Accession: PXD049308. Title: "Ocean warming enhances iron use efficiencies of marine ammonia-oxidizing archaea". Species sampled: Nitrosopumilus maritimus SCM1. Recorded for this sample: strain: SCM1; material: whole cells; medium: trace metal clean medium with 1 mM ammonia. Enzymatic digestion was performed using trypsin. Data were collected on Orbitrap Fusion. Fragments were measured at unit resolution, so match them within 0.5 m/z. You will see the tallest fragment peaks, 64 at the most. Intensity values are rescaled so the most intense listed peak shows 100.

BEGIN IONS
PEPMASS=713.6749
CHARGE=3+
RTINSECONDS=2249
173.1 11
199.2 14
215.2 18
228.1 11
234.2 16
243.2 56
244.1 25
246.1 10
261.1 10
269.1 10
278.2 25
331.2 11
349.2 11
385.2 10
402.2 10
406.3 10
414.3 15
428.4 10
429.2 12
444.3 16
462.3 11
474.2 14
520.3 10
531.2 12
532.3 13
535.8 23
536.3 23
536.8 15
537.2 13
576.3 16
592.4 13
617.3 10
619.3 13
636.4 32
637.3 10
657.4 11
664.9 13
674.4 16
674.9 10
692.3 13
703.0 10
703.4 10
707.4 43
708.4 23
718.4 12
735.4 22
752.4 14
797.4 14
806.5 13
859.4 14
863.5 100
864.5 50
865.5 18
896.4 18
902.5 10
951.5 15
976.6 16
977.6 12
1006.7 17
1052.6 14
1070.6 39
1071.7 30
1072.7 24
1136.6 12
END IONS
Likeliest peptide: YNMQVVGPNC[Carbamidomethyl]LGVMNLDSK (near certain)
Calculated monoisotopic mass: 2137.9959 Da
Organism: Nitrosopumilus maritimus
Fragment matches: [(234.2, "y2"), (349.2, "y3"), (462.3, "y4"), (576.3, "y5"), (707.4, "y6"), (806.5, "y7"), (863.5, "y8"), (976.6, "y9"), (1136.6, "y10"), (674.4, "y12²⁺"), (703.0, "y13²⁺"), (752.4, "y14²⁺"), (278.2, "b2"), (636.4, "b5"), (735.4, "b6"), (331.2, "y3-H2O"), (444.3, "y4-H2O"), (261.1, "b2-NH3"), (619.3, "b5-NH3"), (637.3, "b5 M+1"), (708.4, "y6 M+1"), (864.5, "y8 M+1"), (977.6, "y9 M+1")]